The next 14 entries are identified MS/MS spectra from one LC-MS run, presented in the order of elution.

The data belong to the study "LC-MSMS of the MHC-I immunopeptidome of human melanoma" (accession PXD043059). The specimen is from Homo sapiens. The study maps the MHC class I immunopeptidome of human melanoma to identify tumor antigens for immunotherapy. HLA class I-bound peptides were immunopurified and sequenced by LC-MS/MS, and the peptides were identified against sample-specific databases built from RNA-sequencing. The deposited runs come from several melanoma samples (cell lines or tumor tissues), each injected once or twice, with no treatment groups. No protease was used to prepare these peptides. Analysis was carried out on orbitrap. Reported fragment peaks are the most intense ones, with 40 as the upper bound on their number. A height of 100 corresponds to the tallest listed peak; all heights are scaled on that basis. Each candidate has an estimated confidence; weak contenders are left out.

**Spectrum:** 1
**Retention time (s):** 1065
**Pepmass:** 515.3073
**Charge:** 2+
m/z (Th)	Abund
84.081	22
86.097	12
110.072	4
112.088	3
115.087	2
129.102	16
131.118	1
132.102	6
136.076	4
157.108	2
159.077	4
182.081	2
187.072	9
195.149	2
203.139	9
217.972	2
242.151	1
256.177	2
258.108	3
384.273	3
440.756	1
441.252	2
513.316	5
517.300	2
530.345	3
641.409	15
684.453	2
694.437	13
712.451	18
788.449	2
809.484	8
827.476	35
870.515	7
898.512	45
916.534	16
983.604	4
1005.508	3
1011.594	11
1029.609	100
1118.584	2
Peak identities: 132.102 (y1); 203.139 (y2); 517.300 (y5); 256.177 (b2); 384.273 (b3); 513.316 (b4); 641.409 (b5); 712.451 (b6); 827.476 (b7); 898.512 (b8); 694.437 (b6-18); 440.756 (b8-18^2); 684.453 (a6); 870.515 (a8); 1029.609 (p); 159.077 (int AD-28); 187.072 (int AD); 258.108 (int ADA); 84.081 (immonium K-17); 86.097 (immonium L/I); 112.088 (immonium R-17)
Proposed sequence: RVKEKADAL
Probability correct: 99%
Chemical formula: C44H80N14O14; Calculated monoisotopic mass: 1028.5978 Da; Organism: Homo sapiens

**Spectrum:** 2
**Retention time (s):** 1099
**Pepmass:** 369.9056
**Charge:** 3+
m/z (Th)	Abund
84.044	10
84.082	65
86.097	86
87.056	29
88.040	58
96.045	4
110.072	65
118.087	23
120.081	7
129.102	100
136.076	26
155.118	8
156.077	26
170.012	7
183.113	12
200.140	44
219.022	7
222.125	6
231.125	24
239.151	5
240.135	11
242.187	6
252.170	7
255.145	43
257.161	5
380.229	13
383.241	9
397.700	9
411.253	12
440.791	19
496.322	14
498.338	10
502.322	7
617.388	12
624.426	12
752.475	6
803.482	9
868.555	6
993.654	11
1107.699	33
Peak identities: 118.087 (y1); 255.145 (y2); 383.241 (y3); 496.322 (y4); 624.426 (y5); 752.475 (y6); 440.791 (y7^2); 993.654 (y8); 87.056 (a1); 200.140 (a2); 1107.699 (p); 242.187 (int LK); 257.161 (int KQ); 498.338 (int LKQK); 84.044 (immonium Q-17); 84.082 (immonium K-17); 86.097 (immonium L/I); 110.072 (immonium H)
Proposed sequence: NLKQKIKHV
Probability correct: 99%
Chemical formula: C50H90N16O12; Calculated monoisotopic mass: 1106.6924 Da; Organism: Homo sapiens

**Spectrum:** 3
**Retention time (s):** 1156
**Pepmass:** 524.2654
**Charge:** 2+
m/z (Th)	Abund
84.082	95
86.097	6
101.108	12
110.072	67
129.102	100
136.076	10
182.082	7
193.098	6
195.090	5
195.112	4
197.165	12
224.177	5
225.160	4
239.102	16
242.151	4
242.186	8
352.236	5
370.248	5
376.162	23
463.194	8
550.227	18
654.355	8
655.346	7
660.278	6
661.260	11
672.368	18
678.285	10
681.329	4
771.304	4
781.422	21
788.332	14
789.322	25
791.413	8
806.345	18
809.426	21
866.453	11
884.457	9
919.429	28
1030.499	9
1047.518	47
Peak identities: 182.082 (y1); 239.102 (y2); 376.162 (y3); 463.194 (y4); 550.227 (y5); 678.285 (y6); 806.345 (y7); 919.429 (y8); 242.186 (b2); 370.248 (b3); 672.368 (b6); 809.426 (b7); 866.453 (b8); 660.278 (y6-18); 661.260 (y6-17); 788.332 (y7-18); 789.322 (y7-17); 224.177 (b2-18); 225.160 (b2-17); 352.236 (b3-18); 654.355 (b6-18); 655.346 (b6-17); 791.413 (b7-18); 101.108 (a1); 1047.518 (p); 195.090 (int HG); 242.151 (int LQ); 84.082 (immonium K-17); 86.097 (immonium L/I); 110.072 (immonium H); 136.076 (immonium Y)
Proposed sequence: KLQQSSHGY
Probability correct: 99%
Chemical formula: C45H70N14O15; Calculated monoisotopic mass: 1046.5145 Da; Organism: Homo sapiens

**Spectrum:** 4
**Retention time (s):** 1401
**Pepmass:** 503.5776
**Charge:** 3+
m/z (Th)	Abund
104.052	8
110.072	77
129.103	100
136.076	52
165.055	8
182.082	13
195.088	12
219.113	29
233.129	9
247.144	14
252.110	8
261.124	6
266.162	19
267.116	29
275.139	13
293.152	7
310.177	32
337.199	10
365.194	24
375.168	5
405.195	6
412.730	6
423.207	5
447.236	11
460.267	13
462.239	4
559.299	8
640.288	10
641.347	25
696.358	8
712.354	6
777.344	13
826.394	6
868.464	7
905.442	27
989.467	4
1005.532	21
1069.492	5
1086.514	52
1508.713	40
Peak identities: 182.082 (y1); 310.177 (y2); 447.236 (y3); 712.354 (y5); 826.394 (y6); 989.467 (y7); 1086.514 (y8); 423.207 (b3); 293.152 (y2-17); 1069.492 (y8-17); 275.139 (b2-17); 405.195 (b3-18); 1508.713 (p); 375.168 (int PYN); 640.288 (int PYNHQ); 777.344 (int PYNHQH); 104.052 (immonium M); 110.072 (immonium H); 136.076 (immonium Y)
Proposed sequence: KYMPYNHQHKY
Probability correct: 99%
Chemical formula: C70H97N19O17S; Calculated monoisotopic mass: 1507.7031 Da; Organism: Homo sapiens
Probably mixed in: HGGIPPHKY, charge 2, m/z 503.27; its peaks: 195.088 (b2); 252.110 (b3); 365.194 (b4); 559.299 (b6); 641.347 (y5); 696.358 (b7); 868.464 (y8)

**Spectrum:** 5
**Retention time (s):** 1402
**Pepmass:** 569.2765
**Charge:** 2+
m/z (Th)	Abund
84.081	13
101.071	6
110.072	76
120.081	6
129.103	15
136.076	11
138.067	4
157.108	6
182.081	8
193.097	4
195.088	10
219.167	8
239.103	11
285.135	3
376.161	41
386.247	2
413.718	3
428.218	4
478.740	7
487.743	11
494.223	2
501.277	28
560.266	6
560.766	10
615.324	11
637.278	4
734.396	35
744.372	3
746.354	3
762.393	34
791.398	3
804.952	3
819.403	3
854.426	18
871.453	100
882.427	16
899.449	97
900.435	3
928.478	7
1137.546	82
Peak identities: 182.081 (y1); 239.103 (y2); 376.161 (y3); 637.278 (y5); 386.247 (b3); 501.277 (b4); 615.324 (b5); 762.393 (b6); 899.449 (b7); 478.740 (b8^2); 744.372 (b6-18); 882.427 (b7-17); 734.396 (a6); 871.453 (a7); 560.266 (p-18^2); 560.766 (p-17^2); 1137.546 (p); 195.088 (int HG); 285.135 (int FH); 84.081 (immonium K-17); 110.072 (immonium H); 120.081 (immonium F); 136.076 (immonium Y)
Proposed sequence: RTKDNFHGY
Probability correct: 99%
Chemical formula: C50H72N16O15; Calculated monoisotopic mass: 1136.5363 Da; Organism: Homo sapiens

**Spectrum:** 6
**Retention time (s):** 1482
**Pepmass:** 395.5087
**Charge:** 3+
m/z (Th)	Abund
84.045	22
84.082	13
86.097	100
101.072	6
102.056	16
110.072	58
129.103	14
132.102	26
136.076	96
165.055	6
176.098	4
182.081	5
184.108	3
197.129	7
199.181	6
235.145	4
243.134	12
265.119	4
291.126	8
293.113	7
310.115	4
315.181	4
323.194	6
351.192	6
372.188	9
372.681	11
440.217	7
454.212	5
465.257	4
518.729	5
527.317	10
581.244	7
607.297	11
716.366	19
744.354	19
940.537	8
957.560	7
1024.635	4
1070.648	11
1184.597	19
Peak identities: 182.081 (y1); 351.192 (b3); 176.098 (b3^2); 581.244 (b5); 291.126 (b5^2); 323.194 (a3); 310.115 (int GHD); 86.097 (immonium L/I); 110.072 (immonium H); 136.076 (immonium Y)
Proposed sequence: RGHDDLGDHY
Probability correct: 90%
Chemical formula: C49H69N17O18; Calculated monoisotopic mass: 1183.5006 Da; Organism: Homo sapiens

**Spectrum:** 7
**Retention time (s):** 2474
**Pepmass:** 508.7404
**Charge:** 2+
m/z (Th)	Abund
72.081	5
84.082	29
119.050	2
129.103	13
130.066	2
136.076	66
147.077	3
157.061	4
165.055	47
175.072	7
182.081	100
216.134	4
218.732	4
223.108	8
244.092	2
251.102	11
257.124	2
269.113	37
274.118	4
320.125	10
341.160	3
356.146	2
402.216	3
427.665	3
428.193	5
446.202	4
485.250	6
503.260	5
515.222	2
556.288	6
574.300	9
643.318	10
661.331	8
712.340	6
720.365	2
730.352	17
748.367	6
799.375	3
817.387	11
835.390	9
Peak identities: 182.081 (y1); 269.113 (y2); 356.146 (y3); 216.134 (b2); 402.216 (b3); 503.260 (b4); 574.300 (b5); 661.331 (b6); 748.367 (b7); 835.390 (b8); 251.102 (y2-18); 485.250 (b4-18); 556.288 (b5-18); 643.318 (b6-18); 730.352 (b7-18); 817.387 (b8-18); 720.365 (a7); 147.077 (int SS-28); 157.061 (int SS-18); 175.072 (int SS); 274.118 (int SW); 446.202 (int SWTA); 84.082 (immonium K-17); 136.076 (immonium Y)
Proposed sequence: KSWTASSSY
Probability correct: 99%
Chemical formula: C45H65N11O16; Calculated monoisotopic mass: 1015.4611 Da; Organism: Homo sapiens

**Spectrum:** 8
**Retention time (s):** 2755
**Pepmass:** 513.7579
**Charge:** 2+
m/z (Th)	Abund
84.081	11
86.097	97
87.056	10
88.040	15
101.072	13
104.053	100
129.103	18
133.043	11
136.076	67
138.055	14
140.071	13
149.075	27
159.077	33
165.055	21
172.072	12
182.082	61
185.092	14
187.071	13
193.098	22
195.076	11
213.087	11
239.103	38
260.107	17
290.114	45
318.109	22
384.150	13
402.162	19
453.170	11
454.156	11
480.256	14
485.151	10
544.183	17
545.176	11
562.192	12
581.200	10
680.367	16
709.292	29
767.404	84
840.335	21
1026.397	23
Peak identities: 182.082 (y1); 480.256 (y4); 680.367 (y6); 767.404 (y7); 260.107 (b2); 86.097 (immonium L/I); 101.072 (immonium Q); 104.053 (immonium M); 136.076 (immonium Y)
Proposed sequence: MQSSLAARY
Probability correct: 99%
Chemical formula: C43H71N13O14S; Calculated monoisotopic mass: 1025.4964 Da; Organism: Homo sapiens

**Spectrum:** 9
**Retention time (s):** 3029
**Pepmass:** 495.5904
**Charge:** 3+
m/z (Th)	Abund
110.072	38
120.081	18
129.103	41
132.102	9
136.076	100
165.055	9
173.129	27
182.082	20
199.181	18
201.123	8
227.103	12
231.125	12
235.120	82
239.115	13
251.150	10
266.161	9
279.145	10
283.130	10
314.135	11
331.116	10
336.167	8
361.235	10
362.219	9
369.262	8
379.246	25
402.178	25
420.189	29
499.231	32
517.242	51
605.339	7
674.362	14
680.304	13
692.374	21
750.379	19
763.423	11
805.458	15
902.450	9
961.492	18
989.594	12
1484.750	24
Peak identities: 182.082 (y1); 283.130 (y2); 420.189 (y3); 517.242 (y4); 680.304 (y5); 266.161 (b2); 379.246 (b3); 605.339 (b5); 692.374 (b6); 805.458 (b7); 402.178 (y3-18); 499.231 (y4-18); 361.235 (b3-18); 362.219 (b3-17); 674.362 (b6-18); 1484.750 (p); 173.129 (int SL-28); 201.123 (int SL); 227.103 (int PE); 235.120 (int PH); 239.115 (int HT); 251.150 (int HL); 314.135 (int PES); 336.167 (int PHT); 110.072 (immonium H); 136.076 (immonium Y)
Proposed sequence: KHLPESLYPHTY
Probability correct: 99%
Chemical formula: C70H101N17O19; Calculated monoisotopic mass: 1483.7460 Da; Organism: Homo sapiens

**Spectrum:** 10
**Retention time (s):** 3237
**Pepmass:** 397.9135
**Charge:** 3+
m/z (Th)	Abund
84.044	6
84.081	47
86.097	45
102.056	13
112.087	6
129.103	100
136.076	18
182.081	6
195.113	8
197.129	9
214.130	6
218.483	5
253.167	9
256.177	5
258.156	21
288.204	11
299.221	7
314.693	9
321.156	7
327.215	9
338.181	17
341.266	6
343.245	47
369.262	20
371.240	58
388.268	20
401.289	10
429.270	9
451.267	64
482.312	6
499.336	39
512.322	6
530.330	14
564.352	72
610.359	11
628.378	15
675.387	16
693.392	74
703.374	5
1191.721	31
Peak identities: 182.081 (y1); 338.181 (y2); 451.267 (y3); 564.352 (y4); 693.392 (y5); 258.156 (b2); 371.240 (b3); 499.336 (b4); 628.378 (b5); 314.693 (b5^2); 321.156 (y2-17); 675.387 (y5-18); 482.312 (b4-17); 343.245 (a3); 1191.721 (p); 512.322 (int EILR); 84.044 (immonium E-18); 84.081 (immonium K-17); 86.097 (immonium L/I); 102.056 (immonium E); 112.087 (immonium R-17); 136.076 (immonium Y)
Proposed sequence: RTLKEILRY
Probability correct: 99%
Chemical formula: C54H94N16O14; Calculated monoisotopic mass: 1190.7135 Da; Organism: Homo sapiens

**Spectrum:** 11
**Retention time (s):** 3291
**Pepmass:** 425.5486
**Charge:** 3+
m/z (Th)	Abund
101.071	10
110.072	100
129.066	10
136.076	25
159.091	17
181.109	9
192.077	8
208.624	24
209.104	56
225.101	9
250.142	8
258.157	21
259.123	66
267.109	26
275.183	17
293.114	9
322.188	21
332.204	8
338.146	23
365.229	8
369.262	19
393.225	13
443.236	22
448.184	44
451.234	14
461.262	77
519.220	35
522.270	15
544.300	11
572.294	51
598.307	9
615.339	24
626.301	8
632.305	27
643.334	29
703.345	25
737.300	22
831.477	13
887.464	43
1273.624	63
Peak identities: 448.184 (y3); 519.220 (y4); 632.305 (y5); 703.345 (y6); 258.157 (b2); 572.294 (b4); 643.334 (b5); 293.114 (y2-18); 626.301 (b5-17); 544.300 (a4); 615.339 (a5); 322.188 (int LAH); 338.146 (int AHE); 393.225 (int ALAH); 451.234 (int LAHE); 101.071 (immonium Q); 110.072 (immonium H); 136.076 (immonium Y); 159.091 (immonium W)
Proposed sequence: RTWQALAHEY
Probability correct: 99%
Chemical formula: C58H83N17O16; Calculated monoisotopic mass: 1273.6204 Da; Organism: Homo sapiens

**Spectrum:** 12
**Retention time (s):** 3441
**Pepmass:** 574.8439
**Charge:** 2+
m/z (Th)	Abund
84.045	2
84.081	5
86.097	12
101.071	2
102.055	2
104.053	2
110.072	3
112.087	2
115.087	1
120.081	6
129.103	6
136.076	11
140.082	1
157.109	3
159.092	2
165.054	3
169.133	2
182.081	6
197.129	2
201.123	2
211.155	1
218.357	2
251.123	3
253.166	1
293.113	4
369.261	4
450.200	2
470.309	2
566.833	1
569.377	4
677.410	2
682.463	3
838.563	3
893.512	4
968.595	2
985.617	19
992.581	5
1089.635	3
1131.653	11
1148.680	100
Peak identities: 182.081 (y1); 893.512 (y7); 992.581 (y8); 369.261 (b3); 470.309 (b4); 569.377 (b5); 682.463 (b6); 838.563 (b7); 293.113 (y2-18); 450.200 (y3-17); 1148.680 (p); 84.045 (immonium E-18); 86.097 (immonium L/I); 102.055 (immonium E); 112.087 (immonium R-17); 136.076 (immonium Y)
Proposed sequence: RVLTVLREY
Probability correct: 99%
Chemical formula: C52H89N15O14; Calculated monoisotopic mass: 1147.6713 Da; Organism: Homo sapiens

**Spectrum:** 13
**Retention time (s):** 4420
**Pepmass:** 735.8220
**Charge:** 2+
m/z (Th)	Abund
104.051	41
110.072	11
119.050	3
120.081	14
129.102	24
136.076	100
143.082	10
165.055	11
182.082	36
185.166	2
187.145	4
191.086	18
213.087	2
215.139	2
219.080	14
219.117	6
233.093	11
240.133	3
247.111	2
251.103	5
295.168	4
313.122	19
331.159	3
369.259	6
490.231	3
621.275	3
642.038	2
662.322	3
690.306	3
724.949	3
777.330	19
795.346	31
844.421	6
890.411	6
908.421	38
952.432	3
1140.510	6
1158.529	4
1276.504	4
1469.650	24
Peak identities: 182.082 (y1); 313.122 (y2); 247.111 (b2); 490.231 (b4); 621.275 (b5); 795.346 (b7); 908.421 (b8); 1158.529 (b10); 690.306 (b6-18); 777.330 (b7-18); 844.421 (b8-64); 890.411 (b8-18); 1140.510 (b10-18); 219.117 (a2); 191.086 (int MS-28); 219.080 (int MS); 233.093 (int YS-18); 251.103 (int YS); 104.051 (immonium M); 136.076 (immonium Y)
Proposed sequence: M[Oxidation]VKDMSSIYSMY
Probability correct: 98%
Chemical formula: C63H99N13O21S3; Calculated monoisotopic mass: 1469.6241 Da; Organism: Homo sapiens

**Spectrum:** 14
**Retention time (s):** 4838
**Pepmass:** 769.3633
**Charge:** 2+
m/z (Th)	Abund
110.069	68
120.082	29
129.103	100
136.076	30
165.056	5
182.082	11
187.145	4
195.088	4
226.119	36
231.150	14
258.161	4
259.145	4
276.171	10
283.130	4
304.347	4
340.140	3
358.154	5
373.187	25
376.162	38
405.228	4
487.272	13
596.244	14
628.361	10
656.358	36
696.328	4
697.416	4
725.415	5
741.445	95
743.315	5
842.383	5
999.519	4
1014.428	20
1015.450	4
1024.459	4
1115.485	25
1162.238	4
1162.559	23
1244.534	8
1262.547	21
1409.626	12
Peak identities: 182.082 (y1); 376.162 (y3); 596.244 (y5); 743.315 (y6); 842.383 (y7); 1014.428 (y9); 1115.485 (y10); 1262.547 (y11); 1409.626 (y12); 276.171 (b2); 696.328 (b6); 1162.559 (b10); 358.154 (y3-18); 1244.534 (y11-18); 258.161 (b2-18); 259.145 (b2-17); 405.228 (b3-18); 195.088 (int HG); 110.069 (immonium H); 120.082 (immonium F); 136.076 (immonium Y)
Proposed sequence: KFFTGDVFGYHGY
Probability correct: 99%
Chemical formula: C76H96N16O19; Calculated monoisotopic mass: 1536.7038 Da; Organism: Homo sapiens